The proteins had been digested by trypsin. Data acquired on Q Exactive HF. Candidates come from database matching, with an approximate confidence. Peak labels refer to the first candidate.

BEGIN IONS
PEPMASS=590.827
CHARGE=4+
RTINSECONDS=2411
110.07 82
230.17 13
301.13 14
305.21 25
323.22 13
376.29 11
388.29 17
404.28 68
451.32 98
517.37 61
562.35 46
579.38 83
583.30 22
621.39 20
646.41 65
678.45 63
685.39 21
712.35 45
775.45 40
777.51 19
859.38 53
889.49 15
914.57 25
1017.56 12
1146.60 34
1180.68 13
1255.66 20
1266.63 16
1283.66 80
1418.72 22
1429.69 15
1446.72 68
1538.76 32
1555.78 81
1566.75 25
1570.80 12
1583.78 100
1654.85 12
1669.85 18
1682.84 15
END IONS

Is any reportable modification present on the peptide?
Yes, it has a TMTpro tag on the N-terminus and a TMTpro tag on K14.

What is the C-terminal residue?
Lysine [K].

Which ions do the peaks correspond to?
451.32 = y1 +K(+304.21); 579.38 = y2 +Q; 678.45 = y3 +V; 777.51 = y4 +V; 914.57 = y5 +H; 404.28 = b1 +(+304.21)-V; 517.37 = b2 +L; 646.41 = b3 +E; 775.45 = b4 +E; 889.49 = b5 +N; 1017.56 = b6 +Q; 1146.60 = b7 +E; 1283.66 = b8 +H; 1446.72 = b9 +Y; 1583.78 = b10 +H; 1682.84 = b11 +V; 562.35 = y2-NH3; 1266.63 = b8-NH3; 1429.69 = b9-NH3; 1566.75 = b10-NH3; 376.29 = a1; 1255.66 = a8; 1418.72 = a9; 1555.78 = a10; 1654.85 = a11; 301.13 = int. HY; 110.07 = immonium H; 305.21 = cleaved tag

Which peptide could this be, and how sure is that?
(+304.21)-VLEENQEHYHVVQK(+304.21) 0.99

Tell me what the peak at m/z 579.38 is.
m/z 579.38 corresponds to y2, i.e. the last 2 residues (QK), charge 1+.